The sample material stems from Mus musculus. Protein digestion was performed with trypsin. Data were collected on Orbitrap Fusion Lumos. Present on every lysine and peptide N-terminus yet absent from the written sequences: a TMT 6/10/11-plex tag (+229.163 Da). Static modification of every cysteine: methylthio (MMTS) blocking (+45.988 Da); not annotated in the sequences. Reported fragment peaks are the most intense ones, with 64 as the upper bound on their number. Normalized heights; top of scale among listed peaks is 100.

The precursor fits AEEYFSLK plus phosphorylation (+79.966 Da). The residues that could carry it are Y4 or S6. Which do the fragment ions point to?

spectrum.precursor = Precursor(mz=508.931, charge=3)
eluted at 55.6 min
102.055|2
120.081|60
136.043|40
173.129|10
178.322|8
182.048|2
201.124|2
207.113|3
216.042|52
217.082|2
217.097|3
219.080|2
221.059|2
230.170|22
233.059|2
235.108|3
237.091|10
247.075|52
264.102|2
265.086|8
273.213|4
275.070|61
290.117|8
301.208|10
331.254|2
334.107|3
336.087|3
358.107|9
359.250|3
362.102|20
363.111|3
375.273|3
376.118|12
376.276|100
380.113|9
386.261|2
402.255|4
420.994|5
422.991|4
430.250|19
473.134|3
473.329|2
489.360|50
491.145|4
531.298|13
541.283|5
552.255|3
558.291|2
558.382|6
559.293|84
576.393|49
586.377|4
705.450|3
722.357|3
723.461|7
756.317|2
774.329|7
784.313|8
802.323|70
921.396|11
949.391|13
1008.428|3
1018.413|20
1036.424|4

On the basis of y3 at 576.393, b4 at 802.323 and b5 at 949.391, the site that fits is Y4, not S6. The modification is placed on Y4, which gives AEEY(+79.97)FSLK.

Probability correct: 99%
Ion assignments:
376.276 → y1 +K
489.360 → y2 +L
576.393 → y3 +S
723.461 → y4 +F
301.208 → b1 +A
430.250 → b2 +E
559.293 → b3 +E
802.323 → b4 +Y(+79.97)
949.391 → b5 +F
1036.424 → b6 +S
359.250 → y1-NH3
558.382 → y3-H2O
705.450 → y4-H2O
541.283 → b3-H2O
784.313 → b4-H2O
1018.413 → b6-H2O
273.213 → a1
402.255 → a2
531.298 → a3
774.329 → a4
921.396 → a5
1008.428 → a6
173.129 → internal SL-CO
201.124 → internal SL
207.113 → internal FS-CO
217.097 → internal FS-H2O
235.108 → internal FS
102.055 → immonium E
120.081 → immonium F
216.042 → immonium Y(ph)
230.170 → whole tag